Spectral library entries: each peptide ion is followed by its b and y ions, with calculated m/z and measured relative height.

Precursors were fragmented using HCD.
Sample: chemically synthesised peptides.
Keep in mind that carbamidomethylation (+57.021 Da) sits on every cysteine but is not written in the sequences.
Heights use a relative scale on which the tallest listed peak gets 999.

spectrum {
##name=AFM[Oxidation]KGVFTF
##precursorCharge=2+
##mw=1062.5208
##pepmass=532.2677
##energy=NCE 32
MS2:
(166.086 m/z, 999) "y1"
(267.134 m/z, 700) "y2"
(650.333 m/z, 309) "b6"
(797.401 m/z, 269) "b7"
(845.423 m/z, 209) "y7"
(219.113 m/z, 192) "b2"
(698.387 m/z, 137) "y6"
(276.136 m/z, 125) "b5^2"
(366.148 m/z, 119) "b3"
(551.265 m/z, 100) "b5"
(414.202 m/z, 78) "y3"
(898.449 m/z, 74) "b8"
(494.243 m/z, 47) "b4"
(423.215 m/z, 37) "y7^2"
(449.728 m/z, 28) "b8^2"
(349.697 m/z, 27) "y6^2"
(399.204 m/z, 14) "b7^2"
(496.749 m/z, 12) "y8^2"
}

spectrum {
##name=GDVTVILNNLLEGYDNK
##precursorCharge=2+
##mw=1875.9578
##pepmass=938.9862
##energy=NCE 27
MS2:
(1292.648 m/z, 999) "y11"
(1405.732 m/z, 885) "y12"
(1179.564 m/z, 761) "y10"
(596.267 m/z, 563) "y5"
(472.240 m/z, 484) "b5"
(725.310 m/z, 463) "y6"
(373.172 m/z, 435) "b4"
(585.324 m/z, 377) "b6"
(838.394 m/z, 326) "y7"
(1065.521 m/z, 310) "y9"
(376.183 m/z, 290) "y3"
(261.156 m/z, 174) "y2"
(951.478 m/z, 171) "y8"
(1504.801 m/z, 163) "y13"
(698.408 m/z, 142) "b7"
(272.124 m/z, 142) "b3"
(1039.578 m/z, 118) "b10"
(539.246 m/z, 100) "y4"
(147.113 m/z, 61) "y1"
}

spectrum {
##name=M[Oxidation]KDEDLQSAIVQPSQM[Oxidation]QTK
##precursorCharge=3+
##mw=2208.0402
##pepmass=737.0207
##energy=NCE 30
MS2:
(835.398 m/z, 999) "y7"
(1034.446 m/z, 304) "b9"
(418.203 m/z, 232) "y7^2"
(1062.525 m/z, 217) "y9"
(1147.530 m/z, 174) "b10"
(517.727 m/z, 168) "b9^2"
(963.456 m/z, 158) "y8"
(482.208 m/z, 114) "b8^2"
(748.318 m/z, 108) "b6"
(1246.598 m/z, 76) "b11"
(876.377 m/z, 74) "b7"
(438.692 m/z, 70) "b7^2"
(574.269 m/z, 65) "b10^2"
(1175.609 m/z, 64) "y10"
(523.254 m/z, 62) "y4"
(651.313 m/z, 55) "y5"
(147.113 m/z, 47) "y1"
(635.234 m/z, 45) "b5"
(1374.657 m/z, 36) "b12"
}

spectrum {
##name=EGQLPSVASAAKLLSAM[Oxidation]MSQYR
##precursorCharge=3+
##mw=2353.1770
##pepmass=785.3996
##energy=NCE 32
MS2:
(963.992 m/z, 999) "y18^2"
(315.130 m/z, 842) "b3"
(989.418 m/z, 434) "y8"
(1102.502 m/z, 322) "y9"
(1215.586 m/z, 283) "y10"
(915.466 m/z, 215) "y17^2"
(902.386 m/z, 178) "y7"
(786.897 m/z, 163) "y14^2"
(1343.681 m/z, 159) "y11"
(175.119 m/z, 128) "y1"
(1020.534 m/z, 117) "y19^2"
(428.214 m/z, 116) "b4"
(822.416 m/z, 114) "y15^2"
(1414.718 m/z, 97) "y12"
(831.349 m/z, 96) "y6"
(553.273 m/z, 87) "y4"
}